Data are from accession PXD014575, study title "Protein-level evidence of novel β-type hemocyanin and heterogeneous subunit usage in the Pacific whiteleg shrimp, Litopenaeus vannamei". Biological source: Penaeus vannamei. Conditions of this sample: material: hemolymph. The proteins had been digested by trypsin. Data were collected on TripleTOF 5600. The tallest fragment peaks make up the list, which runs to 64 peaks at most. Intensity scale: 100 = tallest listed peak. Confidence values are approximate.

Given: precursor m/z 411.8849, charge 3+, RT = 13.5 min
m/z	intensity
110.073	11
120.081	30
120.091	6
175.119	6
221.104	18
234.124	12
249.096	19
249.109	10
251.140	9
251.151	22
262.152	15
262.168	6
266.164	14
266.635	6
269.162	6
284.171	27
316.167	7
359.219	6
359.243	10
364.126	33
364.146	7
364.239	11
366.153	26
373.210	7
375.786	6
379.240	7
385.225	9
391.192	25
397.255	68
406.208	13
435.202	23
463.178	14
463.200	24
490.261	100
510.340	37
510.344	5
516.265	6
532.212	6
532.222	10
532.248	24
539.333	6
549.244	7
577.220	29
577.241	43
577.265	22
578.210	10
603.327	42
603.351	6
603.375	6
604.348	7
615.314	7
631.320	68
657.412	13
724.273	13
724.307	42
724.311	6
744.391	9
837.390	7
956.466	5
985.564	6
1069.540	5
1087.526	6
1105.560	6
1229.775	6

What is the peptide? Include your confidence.
1. (-17.03)-QHDVNFLLHK (prob. 0.99)

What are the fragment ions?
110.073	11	immonium H
120.081	30	immonium F
120.091	6	unknown
175.119	6	unknown
221.104	18	a2
234.124	12	unknown
249.096	19	b2
249.109	10	unknown
251.140	9	unknown
251.151	22	unknown
262.152	15	unknown
262.168	6	unknown
266.164	14	unknown
266.635	6	unknown
269.162	6	unknown
284.171	27	y2
316.167	7	unknown
359.219	6	unknown
359.243	10	unknown
364.126	33	b3
364.146	7	unknown
364.239	11	unknown
366.153	26	unknown
373.210	7	unknown
375.786	6	unknown
379.240	7	unknown
385.225	9	unknown
391.192	25	unknown
397.255	68	y3
406.208	13	prec-NH3³⁺
435.202	23	a4
463.178	14	unknown
463.200	24	b4
490.261	100	unknown
510.340	37	y4
510.344	5	unknown
516.265	6	unknown
532.212	6	unknown
532.222	10	unknown
532.248	24	unknown
539.333	6	unknown
549.244	7	a5
577.220	29	unknown
577.241	43	b5
577.265	22	unknown
578.210	10	unknown
603.327	42	unknown
603.351	6	unknown
603.375	6	unknown
604.348	7	unknown
615.314	7	unknown
631.320	68	unknown
657.412	13	y5
724.273	13	unknown
724.307	42	b6
724.311	6	unknown
744.391	9	unknown
837.390	7	b7
956.466	5	unknown
985.564	6	y8
1069.540	5	b9-H2O
1087.526	6	b9
1105.560	6	y9-NH3
1229.775	6	unknown

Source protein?
Hemocyanin subunit L2 (C7M84_018733, A0A423SGU8), residues 342 to 351 (other genes whose proteins hold it: 21).

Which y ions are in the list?
y2, y3, y4, y5 and y8.